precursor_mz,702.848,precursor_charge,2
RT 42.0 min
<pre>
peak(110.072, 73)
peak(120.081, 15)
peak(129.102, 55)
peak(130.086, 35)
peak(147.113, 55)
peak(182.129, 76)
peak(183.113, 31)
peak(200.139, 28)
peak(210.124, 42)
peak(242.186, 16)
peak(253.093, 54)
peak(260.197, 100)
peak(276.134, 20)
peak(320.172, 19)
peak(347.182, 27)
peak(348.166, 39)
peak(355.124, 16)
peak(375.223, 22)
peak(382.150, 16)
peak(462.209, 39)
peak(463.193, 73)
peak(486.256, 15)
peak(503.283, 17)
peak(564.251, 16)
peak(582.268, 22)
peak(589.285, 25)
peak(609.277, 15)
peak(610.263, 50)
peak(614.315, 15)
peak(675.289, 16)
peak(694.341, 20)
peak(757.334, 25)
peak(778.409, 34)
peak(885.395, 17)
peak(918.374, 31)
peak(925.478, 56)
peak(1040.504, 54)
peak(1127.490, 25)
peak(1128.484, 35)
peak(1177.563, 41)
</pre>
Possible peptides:
1. QVHDFFQQDLK [secure, 99%]
Formula: C64H93N17O19
Backbone bonds with an ion: 8 of 10
Protein: Voltage-dependent calcium channel gamma-4 subunit (CACNG4, Q9UBN1)
Position in protein: 302-312
Organism: Homo sapiens
Measured neutral mass: 1403.681 Da
Residues the ladder does not order: Q1-V2, F6-Q7
Assigned peaks: 260.197 = y2+, 463.193 = b4-NH3+, 110.072 = imm H, 925.478 = y7+, 129.102 = y1-H2O+, 147.113 = y1+, 1040.504 = y8+, 253.093 = int. HD, 610.263 = b5-NH3+, 210.124 = b2-H2O+, 1177.563 = y9+, 348.166 = b3-NH3+, 462.209 = b4-H2O+, 1128.484 = b9-NH3+, 130.086 = y1-NH3+, 778.409 = y6+, 200.139 = a2+, 347.182 = b3-H2O+, 1127.490 = b9-H2O+, 757.334 = b6-NH3+, 589.285 = y9++, 375.223 = y3+, 694.341 = precursor-NH3++, 276.134 = int. FQ, 885.395 = b7-NH3+, 503.283 = y4+, 564.251 = b9-H2O++, 242.186 = y2-H2O+, 614.315 = y5-NH3+, 120.081 = imm F, 486.256 = y4-NH3+, 609.277 = b5-H2O+

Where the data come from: Origin (species): Homo sapiens. The spectra were recorded with HCD fragmentation.